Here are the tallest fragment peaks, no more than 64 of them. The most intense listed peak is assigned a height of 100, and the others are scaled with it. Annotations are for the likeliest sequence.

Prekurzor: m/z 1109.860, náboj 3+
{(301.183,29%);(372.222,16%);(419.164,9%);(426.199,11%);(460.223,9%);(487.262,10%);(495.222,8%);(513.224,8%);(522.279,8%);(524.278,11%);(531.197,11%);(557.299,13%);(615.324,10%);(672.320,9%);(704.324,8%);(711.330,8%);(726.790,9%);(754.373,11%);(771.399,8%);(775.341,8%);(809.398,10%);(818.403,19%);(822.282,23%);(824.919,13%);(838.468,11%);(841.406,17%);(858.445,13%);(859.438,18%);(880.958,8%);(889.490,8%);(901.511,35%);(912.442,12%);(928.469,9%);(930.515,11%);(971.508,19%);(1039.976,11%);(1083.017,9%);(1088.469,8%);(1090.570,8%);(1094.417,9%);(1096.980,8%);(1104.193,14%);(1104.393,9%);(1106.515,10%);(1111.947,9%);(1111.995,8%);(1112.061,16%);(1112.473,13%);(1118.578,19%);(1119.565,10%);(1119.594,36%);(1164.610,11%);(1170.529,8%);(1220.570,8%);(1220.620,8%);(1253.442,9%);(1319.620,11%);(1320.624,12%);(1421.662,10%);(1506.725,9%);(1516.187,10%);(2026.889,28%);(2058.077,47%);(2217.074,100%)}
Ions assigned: 301.183 is y3, 372.222 is y4, 557.299 is y6, 771.399 is y8, 858.445 is y9, 971.508 is y10, 1118.578 is y11, 880.958 is y18 2+, 2058.077 is y21, 419.164 is b4, 822.282 is b8, 754.373 is y8-NH3, 841.406 is y9-NH3, 1253.442 is b12-NH3, 1104.193 is p-NH3 3+
Possible identities:
1. AM(ox)EASSNDYGDLPTVLSGNSAIFISDVANAPGK	good
Matched intensity: 28%
Organism: Flavobacterium johnsoniae
Precursor neutral mass: 3326.558 Da
Residues whose order the peaks leave open: A1-A4, S5-D8, Y9-L12, P13-V15, L16-I22, D26-V27, A28-N29, P31-K33

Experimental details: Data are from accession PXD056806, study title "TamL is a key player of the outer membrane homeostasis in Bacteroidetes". The analysed material came from Flavobacterium johnsoniae. Recorded for this sample: medium: CYE medium. Proteolysis: trypsin. The mass spectrometer used for acquisition was timsTOF Pro.